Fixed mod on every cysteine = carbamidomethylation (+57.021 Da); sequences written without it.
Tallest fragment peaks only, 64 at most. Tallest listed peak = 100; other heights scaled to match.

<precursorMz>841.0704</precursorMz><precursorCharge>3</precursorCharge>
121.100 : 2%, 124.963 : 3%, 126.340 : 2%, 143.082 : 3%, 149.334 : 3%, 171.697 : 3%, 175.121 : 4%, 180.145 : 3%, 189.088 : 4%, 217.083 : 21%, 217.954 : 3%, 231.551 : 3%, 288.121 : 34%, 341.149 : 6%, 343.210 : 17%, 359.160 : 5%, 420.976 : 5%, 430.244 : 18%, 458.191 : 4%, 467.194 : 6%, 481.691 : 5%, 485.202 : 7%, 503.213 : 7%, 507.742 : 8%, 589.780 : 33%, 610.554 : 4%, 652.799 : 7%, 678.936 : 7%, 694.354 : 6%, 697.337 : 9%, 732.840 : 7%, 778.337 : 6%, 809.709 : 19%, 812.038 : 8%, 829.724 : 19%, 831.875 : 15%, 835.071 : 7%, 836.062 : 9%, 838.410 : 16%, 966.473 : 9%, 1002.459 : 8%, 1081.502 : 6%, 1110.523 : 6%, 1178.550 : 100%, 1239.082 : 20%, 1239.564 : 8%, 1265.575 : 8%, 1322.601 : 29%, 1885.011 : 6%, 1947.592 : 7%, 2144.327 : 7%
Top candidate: AAEKAQLKSEAAGSPDQGSTYSPAR via the M+1 peak
How sure: 60%
Close rivals: AAEKAQ[Deamidated]LKSEAAGSPDQGSTYSPAR (25%)
Either deamidation, or the instrument picked a heavier isotope.
From protein: Chloride channel CLIC-like protein 1 (CLCC1, Q96S66) | Residues: 511-535 | Organism: Homo sapiens
Identified fragments (top candidate): 175.12 -> y1, 343.21 -> y3, 430.24 -> y4, 694.35 -> y6, 838.41 -> y8, 966.47 -> y9, 1081.50 -> y10, 1178.55 -> y11, 589.78 -> y11^2, 1265.58 -> y12, 1322.60 -> y13, 697.34 -> y14^2, 732.84 -> y15^2, 143.08 -> b2, 652.80 -> y13-18^2, 831.88 -> y17-18^2, 835.07 -> parent-17^3, 189.09 -> int(ST), 217.08 -> int(SE), 288.12 -> int(SEA), 341.15 -> int(PDQ), 359.16 -> int(SEAA), 485.20 -> int(PDQGS)

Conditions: The sample under study is from Homo sapiens. Precursor fragmentation: HCD.